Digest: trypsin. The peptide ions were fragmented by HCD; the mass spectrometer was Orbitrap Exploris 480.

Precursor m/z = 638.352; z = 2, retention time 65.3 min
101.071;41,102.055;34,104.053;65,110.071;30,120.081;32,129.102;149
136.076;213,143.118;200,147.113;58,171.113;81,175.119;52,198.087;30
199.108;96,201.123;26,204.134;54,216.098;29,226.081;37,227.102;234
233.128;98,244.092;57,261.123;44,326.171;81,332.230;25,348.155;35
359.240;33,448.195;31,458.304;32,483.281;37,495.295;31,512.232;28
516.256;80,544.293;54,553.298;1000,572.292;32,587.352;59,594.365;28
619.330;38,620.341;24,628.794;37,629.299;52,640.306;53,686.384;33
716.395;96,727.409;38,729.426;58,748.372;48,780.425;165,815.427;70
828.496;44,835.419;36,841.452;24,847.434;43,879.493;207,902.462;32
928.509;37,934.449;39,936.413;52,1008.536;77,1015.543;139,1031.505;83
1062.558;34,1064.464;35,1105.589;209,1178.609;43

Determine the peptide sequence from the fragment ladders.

The precursor at m/z 638.352 with charge 2+ has a neutral mass of 1274.689 Da.

y series, read from the C-terminus, beginning at water plus a proton (19.018):
y1 147.113: +128.095 = K
y2 204.134: +57.021 = G
y3 332.230: +128.096 = K
y4 495.295: +163.065 = Y
y5 594.365: +99.070 = V
y? 780.425: +186.060 = a mass that would fit W, or A + D, or E + G
y? 879.493: +99.068 = V
y? 1008.536: +129.043 = E
y? 1105.589: +97.053 = P
From the final y ion to the full peptide (MH+): 170.11 = a mass that would fit A + V, or G + L/I

Here is the b series, read from the N-terminus and starting from a proton (1.007):
b2 171.113: +170.106 = a mass that would fit A + V, or G + L/I
b? 553.298: +382.185 = a gap (residues unknown)

Across the two ladders, b 553.298 to the complement of y 780.425: 57.02 = G
Across the two ladders, b 553.298 to the complement of y 594.365: 129.04 = E

These steps get as far as <170.106>PEVGEVYKGK, leaving the gaps open.

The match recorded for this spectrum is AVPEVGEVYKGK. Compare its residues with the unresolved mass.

Gap 170.106 -> AV (170.106)
Its calculated mass is 1274.687 Da, and the precursor gives 1274.689.

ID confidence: 0.99
Interpreted peaks:
102.06 E immonium
129.10 y1-H2O
136.08 Y immonium
143.12 a2
147.11 y1
171.11 b2
199.11 PE-CO internal
204.13 y2
227.10 PE internal
326.17 VPE internal
332.23 y3
495.30 y4
512.23 PEVGE internal
544.29 y10-H2O++
553.30 b6
594.37 y5
780.43 y7
879.49 y8
1008.54 y9
1105.59 y10